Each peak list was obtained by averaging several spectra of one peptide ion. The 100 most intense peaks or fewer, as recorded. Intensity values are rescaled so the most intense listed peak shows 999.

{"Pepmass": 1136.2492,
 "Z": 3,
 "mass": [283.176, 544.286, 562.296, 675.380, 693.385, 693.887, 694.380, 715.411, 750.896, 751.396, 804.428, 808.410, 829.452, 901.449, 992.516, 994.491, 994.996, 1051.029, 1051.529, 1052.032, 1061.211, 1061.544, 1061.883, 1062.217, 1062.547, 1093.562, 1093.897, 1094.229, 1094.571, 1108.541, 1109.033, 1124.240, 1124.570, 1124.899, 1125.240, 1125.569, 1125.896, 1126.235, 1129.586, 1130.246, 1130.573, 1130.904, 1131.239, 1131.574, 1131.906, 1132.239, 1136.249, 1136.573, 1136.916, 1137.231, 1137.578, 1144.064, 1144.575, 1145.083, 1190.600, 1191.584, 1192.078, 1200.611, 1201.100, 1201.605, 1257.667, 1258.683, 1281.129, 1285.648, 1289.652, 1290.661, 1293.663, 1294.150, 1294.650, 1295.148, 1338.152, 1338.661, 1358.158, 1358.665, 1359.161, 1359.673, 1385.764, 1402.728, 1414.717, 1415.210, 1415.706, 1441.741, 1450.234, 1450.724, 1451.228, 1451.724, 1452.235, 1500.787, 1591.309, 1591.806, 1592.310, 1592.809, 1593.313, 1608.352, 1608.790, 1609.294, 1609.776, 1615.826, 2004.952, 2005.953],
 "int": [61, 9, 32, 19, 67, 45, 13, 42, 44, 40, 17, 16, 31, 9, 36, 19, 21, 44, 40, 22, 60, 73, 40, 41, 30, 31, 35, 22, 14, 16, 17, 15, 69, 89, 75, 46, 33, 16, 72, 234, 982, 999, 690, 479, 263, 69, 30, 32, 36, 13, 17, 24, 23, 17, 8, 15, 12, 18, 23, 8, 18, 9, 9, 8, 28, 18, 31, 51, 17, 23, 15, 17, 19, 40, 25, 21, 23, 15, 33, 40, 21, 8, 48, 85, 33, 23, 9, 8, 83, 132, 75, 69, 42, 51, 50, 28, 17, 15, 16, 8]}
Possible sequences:
1. QPPGKALEWLADIWWDDKKHYNPSLKDR [0.99]
Formula: C158H232N42O43
Calculated monoisotopic mass: 3405.7258 Da
Order not fixed by the main ion series: P3-K5, P23-R28
Assignments:
283.176,internal-PGK
562.296,b6-NH3
675.380,b7-NH3
693.385,y11²⁺
693.887,y11²⁺ 13C
694.380,y11²⁺ 13C2
715.411,y6
750.896,y12²⁺
751.396,y12²⁺ 13C
804.428,b8-NH3
808.410,y13²⁺
829.452,y7
901.449,y14²⁺
992.516,y8
994.491,y15²⁺
994.996,y15²⁺ 13C
1051.029,y16²⁺
1051.529,y16²⁺ 13C
1052.032,y16²⁺ 13C2
1061.211,y26³⁺
1061.544,y26³⁺ 13C
1061.883,y26³⁺ 13C2
1062.217,y26³⁺ 13C3
1093.562,y27³⁺
1093.897,y27³⁺ 13C
1094.229,y27³⁺ 13C2
1094.571,y27³⁺ 13C3
1108.541,y17²⁺
1109.033,y17²⁺ 13C
1129.586,y9
1130.246,precursor-H2O³⁺
1130.573,precursor-NH3³⁺
1130.904,precursor-NH3³⁺ 13C
1131.239,precursor-NH3³⁺ 13C2
1131.574,precursor-NH3³⁺ 13C3
1136.249,precursor³⁺
1136.573,precursor³⁺ 13C
1136.916,precursor³⁺ 13C2
1137.231,precursor³⁺ 13C3
1144.064,y18²⁺
1144.575,y18²⁺ 13C
1145.083,y18²⁺ 13C2
1191.584,y19-H2O²⁺
1192.078,y19-H2O²⁺ 13C
1200.611,y19²⁺
1201.100,y19²⁺ 13C
1201.605,y19²⁺ 13C2
1257.667,y10
1258.683,y10 13C
1281.129,b21-NH3²⁺
1289.652,b21²⁺
1293.663,y20²⁺
1294.150,y20²⁺ 13C
1294.650,y20²⁺ 13C2
1295.148,y20²⁺ 13C3
1338.152,b22-NH3²⁺
1338.661,b22-NH3²⁺ 13C
1358.158,y21²⁺
1358.665,y21²⁺ 13C
1359.161,y21²⁺ 13C2
1359.673,y21²⁺ 13C3
1385.764,y11
1402.728,b13-NH3
1414.717,y22²⁺
1415.210,y22²⁺ 13C
1415.706,y22²⁺ 13C2
1441.741,y23-NH3²⁺
1450.234,y23²⁺
1450.724,y23²⁺ 13C
1451.228,y23²⁺ 13C2
1451.724,y23²⁺ 13C3
1500.787,y12
1591.309,y26²⁺
1591.806,y26²⁺ 13C
1592.310,y26²⁺ 13C2
1592.809,y26²⁺ 13C3
1615.826,y13
2004.952,b17-NH3
2005.953,b17-NH3 13C

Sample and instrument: MS2 fragmentation method: HCD.